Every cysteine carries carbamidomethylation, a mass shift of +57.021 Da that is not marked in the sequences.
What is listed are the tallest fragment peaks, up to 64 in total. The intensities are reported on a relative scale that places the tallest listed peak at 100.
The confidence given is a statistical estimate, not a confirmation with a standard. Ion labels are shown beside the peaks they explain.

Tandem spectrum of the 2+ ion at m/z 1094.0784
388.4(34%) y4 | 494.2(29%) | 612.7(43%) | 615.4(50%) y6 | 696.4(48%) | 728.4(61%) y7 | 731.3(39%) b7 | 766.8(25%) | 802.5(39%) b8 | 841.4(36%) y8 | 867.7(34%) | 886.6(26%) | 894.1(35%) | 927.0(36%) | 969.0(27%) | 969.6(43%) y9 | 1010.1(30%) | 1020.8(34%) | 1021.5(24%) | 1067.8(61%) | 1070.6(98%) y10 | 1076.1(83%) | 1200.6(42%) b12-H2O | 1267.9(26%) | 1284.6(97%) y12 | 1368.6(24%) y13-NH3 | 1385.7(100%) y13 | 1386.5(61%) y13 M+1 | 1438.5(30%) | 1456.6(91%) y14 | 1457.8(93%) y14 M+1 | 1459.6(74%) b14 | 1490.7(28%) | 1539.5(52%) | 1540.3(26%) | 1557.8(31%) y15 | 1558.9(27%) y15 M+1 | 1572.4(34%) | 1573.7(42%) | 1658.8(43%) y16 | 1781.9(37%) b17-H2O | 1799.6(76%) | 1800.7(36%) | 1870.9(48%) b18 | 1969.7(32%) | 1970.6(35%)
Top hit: DVGQETTATDVTQILNLAVAK, 0.99
Modifications: none; Monoisotopic mass: 2186.1430 Da; Intensity explained: 55%

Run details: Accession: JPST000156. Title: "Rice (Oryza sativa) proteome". The sample under study is from Oryza sativa. Sample conditions: material: undifferentiated cultured cells; extract: tryptic digest. Digestion enzyme: trypsin. Recorded on LTQ Orbitrap. Low-resolution MS/MS; allow 0.5 m/z on fragment masses.